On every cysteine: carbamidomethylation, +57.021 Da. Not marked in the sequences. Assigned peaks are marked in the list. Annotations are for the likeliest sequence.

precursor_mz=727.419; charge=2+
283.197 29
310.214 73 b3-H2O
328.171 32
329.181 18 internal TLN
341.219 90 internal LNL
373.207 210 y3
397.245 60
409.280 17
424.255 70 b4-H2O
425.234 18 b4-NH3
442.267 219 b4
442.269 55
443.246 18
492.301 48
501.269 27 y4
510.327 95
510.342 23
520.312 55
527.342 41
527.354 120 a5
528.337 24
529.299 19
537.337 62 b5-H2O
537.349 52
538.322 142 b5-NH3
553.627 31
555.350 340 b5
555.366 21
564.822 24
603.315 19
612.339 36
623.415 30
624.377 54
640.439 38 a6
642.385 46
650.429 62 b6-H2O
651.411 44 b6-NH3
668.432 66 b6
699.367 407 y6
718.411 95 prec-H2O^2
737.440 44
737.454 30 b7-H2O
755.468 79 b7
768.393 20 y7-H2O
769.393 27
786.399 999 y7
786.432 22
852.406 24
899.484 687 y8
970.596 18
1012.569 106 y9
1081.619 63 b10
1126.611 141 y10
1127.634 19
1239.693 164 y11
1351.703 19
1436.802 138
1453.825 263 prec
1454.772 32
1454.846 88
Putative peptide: LTLNLISPTQPEK, 0.99
Modifications: none
Explained intensity: 79%
Cleavages seen: 8 of 12
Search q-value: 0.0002
Observed mass: 1452.823 Da
Stretches of unproven order: L1-T2, P8-T9, P11-K13

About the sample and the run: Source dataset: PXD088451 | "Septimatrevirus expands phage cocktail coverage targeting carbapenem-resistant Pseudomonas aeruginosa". The protease used was trypsin. Run on timsTOF HT.